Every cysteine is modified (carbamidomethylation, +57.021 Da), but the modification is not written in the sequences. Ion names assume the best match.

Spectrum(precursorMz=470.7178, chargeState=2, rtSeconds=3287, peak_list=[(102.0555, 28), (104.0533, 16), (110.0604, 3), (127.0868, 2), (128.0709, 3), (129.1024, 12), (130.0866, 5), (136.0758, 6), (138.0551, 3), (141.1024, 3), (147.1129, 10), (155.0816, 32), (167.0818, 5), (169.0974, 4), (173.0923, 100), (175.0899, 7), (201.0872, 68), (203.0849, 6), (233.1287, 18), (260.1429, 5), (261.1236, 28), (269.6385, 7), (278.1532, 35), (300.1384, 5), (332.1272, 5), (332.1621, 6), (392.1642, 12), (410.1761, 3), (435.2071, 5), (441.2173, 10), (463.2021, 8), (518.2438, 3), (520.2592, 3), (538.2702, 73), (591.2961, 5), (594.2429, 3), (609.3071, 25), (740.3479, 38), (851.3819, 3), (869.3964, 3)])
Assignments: {"a2": 173.0923, "y4": 538.2702, "b2": 201.0872, "y6": 740.3479, "y2": 278.1532, "y2-NH3": 261.1236, "Imm-E": 102.0555, "y5": 609.3071, "Imm-M": 104.0533, "y1-H2O": 129.1024, "internal PYM": 392.1642, "y1": 147.1129, "y3": 441.2173, "internal MAPY": 463.2021, "internal MA-CO": 175.0899, "y4^2": 269.6385, "internal APY": 332.1621, "Imm-Y": 136.0758, "internal MA": 203.0849, "b3": 332.1272, "y2-H2O": 260.1429, "y1-NH3": 130.0866, "internal MAP": 300.1384, "internal AP": 169.0974, "y7-H2O": 851.3819, "y4-H2O": 520.2592, "y7": 869.3964, "internal AP-CO": 141.1024}
Candidates: {"AEMAPYMK": 0.99}
Modified residues: none
Formula: C41H65N9O12S2
Precursor error: +1.7 ppm
Matched intensity: 86%
Source protein: Integrator complex subunit 1 (INTS1, Q8N201)
Position in protein: 2045-2052
Species: Homo sapiens
Observed mass: 939.421 Da
Stretches of unproven order: none

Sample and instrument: This one is from Homo sapiens. Sample details: strain: HCT116; material: cells; extract: HLA class I bound peptides (immunoprecipitation); method: Q Exactive. The technique used to fragment the peptides was HCD.